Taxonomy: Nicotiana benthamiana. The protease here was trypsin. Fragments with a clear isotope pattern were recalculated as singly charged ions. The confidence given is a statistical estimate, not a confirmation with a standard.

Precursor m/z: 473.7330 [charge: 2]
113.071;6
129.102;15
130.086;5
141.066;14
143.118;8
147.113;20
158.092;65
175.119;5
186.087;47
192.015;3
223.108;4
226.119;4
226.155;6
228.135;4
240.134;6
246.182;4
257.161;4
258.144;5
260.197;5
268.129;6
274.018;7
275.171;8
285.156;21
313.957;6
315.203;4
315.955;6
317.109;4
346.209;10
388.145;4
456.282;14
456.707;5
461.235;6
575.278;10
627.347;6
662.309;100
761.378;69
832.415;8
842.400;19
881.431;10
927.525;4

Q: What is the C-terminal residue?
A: Lysine [K].

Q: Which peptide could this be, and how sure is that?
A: NAVSNDAQK
Reliability: 99%

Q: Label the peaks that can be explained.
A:
m/z 662.309: y6+
m/z 761.378: y7+
m/z 158.092: a2+
m/z 186.087: b2+
m/z 285.156: b3+
m/z 147.113: y1+
m/z 129.102: y1-H2O+
m/z 575.278: y5+
m/z 346.209: y3+
m/z 832.415: y8+
m/z 275.171: y2+
m/z 461.235: y4+
m/z 268.129: b3-NH3+
m/z 130.086: y1-NH3+
m/z 258.144: y2-NH3+
m/z 388.145: SNDA internal
m/z 257.161: a3+
m/z 317.109: SND internal

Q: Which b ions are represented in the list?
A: b2 and b3.

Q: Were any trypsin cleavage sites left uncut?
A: It has none.

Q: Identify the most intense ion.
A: Assignment for m/z 662.309: y6+, i.e. the last 6 residues (SNDAQK), charge 1+.